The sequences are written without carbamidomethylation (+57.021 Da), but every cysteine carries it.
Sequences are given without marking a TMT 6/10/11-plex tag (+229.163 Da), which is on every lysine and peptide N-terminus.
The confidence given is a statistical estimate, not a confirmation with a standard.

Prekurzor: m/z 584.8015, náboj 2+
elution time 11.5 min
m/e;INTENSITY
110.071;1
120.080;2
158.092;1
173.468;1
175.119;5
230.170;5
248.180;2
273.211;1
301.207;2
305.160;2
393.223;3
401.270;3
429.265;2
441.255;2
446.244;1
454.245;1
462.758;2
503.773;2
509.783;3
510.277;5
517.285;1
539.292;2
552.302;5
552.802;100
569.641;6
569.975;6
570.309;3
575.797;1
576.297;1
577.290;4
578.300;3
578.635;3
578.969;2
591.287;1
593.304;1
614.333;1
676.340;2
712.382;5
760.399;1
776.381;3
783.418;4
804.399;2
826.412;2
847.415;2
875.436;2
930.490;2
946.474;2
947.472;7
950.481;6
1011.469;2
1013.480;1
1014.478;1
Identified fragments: 175.119: y1 +R | 393.223: y3 +AF | 593.304: y5 +AE | 301.207: b1 +A | 429.265: b2 +Q | 576.297: b3 +M[Oxidation] | 776.381: b5 +AE | 847.415: b6 +A | 158.092: y1-17 | 305.160: y2-17 | 676.340: y6-64 | 804.399: y7-64 | 712.382: b5-64 | 783.418: b6-64 | 930.490: b7-64 | 273.211: a1 | 401.270: a2 | 552.802: p-64^2 | 575.797: p-18^2 | 120.080: imm F | 230.170: tag ion
Peptide matches:
- AQM[Oxidation]AEAFR, 90%
Mods: oxidation on M3; Precursor mass error: -2.1 ppm; Explained intensity: 65%; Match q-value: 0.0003; Protein: Mitochondrial respiratory chain complexes assembly protein rca1-like protein (CTHT_0029080, G0S820); Residues: 101-108; Species: Chaetomium thermophilum; Observed mass: 1167.588 Da

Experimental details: The biological source of the sample is Thermochaetoides thermophila. Recorded for this sample: strain: CGMCC 3.17990; material: mycelium; medium: CCM medium; time: 3 days growth; temperature: 30, 50 and 55 °C mixed in one TMT set; fraction: 8. Proteins were digested with trypsin. The fragmentation method was HCD, and the measurements were made on Q Exactive Plus.